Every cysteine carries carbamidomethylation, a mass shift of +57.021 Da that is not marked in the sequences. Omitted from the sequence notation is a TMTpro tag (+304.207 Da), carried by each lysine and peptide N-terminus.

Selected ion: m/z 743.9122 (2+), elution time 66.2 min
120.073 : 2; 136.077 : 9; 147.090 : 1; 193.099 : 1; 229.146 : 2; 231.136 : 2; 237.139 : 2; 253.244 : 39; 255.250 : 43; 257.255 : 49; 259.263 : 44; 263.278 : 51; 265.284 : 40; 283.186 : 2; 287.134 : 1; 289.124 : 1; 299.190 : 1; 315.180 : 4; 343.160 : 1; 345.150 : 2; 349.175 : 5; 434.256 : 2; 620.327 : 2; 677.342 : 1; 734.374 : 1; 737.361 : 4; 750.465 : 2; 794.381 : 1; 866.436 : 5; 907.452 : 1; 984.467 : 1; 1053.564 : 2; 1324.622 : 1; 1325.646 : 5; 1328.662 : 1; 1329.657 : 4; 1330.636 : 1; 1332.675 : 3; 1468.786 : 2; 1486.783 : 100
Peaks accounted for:
750.47,y4
1053.56,y7 +TSD
434.26,b1 +E
737.36,b4 +TSD
794.38,b5 +G
Putative IDs:
1) ETSDGLEK (90%)
PTMs: only the fixed ones
Monoisotopic mass: 1485.8172 Da
Intensity explained: 2%
Bonds covered: 3 of 7
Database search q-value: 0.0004
Order not fixed by the main ion series: T2-D4, L6-K8

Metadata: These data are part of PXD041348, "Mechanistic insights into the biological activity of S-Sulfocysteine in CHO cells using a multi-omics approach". The sample is from Cricetulus griseus. Sample conditions: run type: fraction series; strain: CHO-K1 GS; material: cells; extract: tryptic peptides, high pH reversed-phase fraction; fraction: fraction 1. enzyme=trypsin. The instrument in this experiment was timsTOF Pro.